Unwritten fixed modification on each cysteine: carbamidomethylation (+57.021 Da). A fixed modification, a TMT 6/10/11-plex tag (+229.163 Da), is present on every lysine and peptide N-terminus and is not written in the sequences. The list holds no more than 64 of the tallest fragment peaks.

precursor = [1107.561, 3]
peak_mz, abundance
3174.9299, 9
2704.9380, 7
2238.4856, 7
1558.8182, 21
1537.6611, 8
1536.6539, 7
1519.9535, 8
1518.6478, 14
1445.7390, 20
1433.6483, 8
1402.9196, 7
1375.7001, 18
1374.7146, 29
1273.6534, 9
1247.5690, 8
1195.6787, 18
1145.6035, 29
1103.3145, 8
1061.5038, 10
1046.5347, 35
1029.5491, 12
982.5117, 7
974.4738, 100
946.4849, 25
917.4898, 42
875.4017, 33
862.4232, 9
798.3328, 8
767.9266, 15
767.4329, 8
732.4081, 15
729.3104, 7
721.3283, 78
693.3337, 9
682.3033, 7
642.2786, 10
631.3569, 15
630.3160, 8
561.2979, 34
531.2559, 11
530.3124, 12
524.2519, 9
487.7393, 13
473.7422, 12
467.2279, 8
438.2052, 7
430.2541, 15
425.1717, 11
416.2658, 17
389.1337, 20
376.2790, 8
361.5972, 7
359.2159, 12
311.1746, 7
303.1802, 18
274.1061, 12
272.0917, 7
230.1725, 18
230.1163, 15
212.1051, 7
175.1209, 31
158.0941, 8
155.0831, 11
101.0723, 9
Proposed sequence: EAMCPGVSGEDSSLLLATQVEGQTTNLQR, probability 99%
Mods: only the fixed ones
Chemical formula: C134[13C]4H231N38[15N]O51S2
Share of listed intensity explained: 70%
Cleavages seen: 22 of 28
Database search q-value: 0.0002
Protein: Junction plakoglobin (Jup, Q02257)
Protein positions: 87-115
Stretches of unproven order: P5-G6, G9-E10, D11-S13, G22-Q23
Marked peaks: 101.0723 = Imm-Q | 155.0831 = internal PG | 158.0941 = y(1)-NH3 | 175.1209 = y(1) | 212.1051 = internal TQ-H2O | 230.1163 = internal TQ | 230.1725 = cleaved tag | 274.1061 = internal SGE | 303.1802 = y(2) | 359.2159 = b(1) | 389.1337 = internal MCP | 416.2658 = y(3) | 430.2541 = b(2) | 530.3124 = y(4) | 561.2979 = b(3) | 631.3569 = y(5) | 693.3337 = a(4) | 721.3283 = b(4) | 732.4081 = y(6) | 875.4017 = b(6) | 917.4898 = y(8) | 974.4738 = b(7) | 1046.5347 = y(9) | 1061.5038 = b(8) | 1145.6035 = y(10) | 1247.5690 = b(10) | 1273.6534 = y(11) | 1374.7146 = y(12) | 1445.7390 = y(13) | 1518.6478 = b(13)-H2O | 1536.6539 = b(13) | 1537.6611 = b(13) isotope | 1558.8182 = y(14)

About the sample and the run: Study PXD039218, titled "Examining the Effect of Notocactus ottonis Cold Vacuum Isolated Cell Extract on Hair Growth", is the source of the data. Topical application of a cactus (Notocactus ottonis) cell extract, minoxidil (positive control) or vehicle was tested for hair growth in mice. Back skin was sampled at 1, 2 and 3 weeks for TMT-based proteomics. Sample details: organism: Mus musculus; material: skin; treatment: vehicle (propylene glycol, ethanol, water); time: 1 week; fraction: 4. The digest was prepared with trypsin. These are HCD spectra acquired on Q Exactive.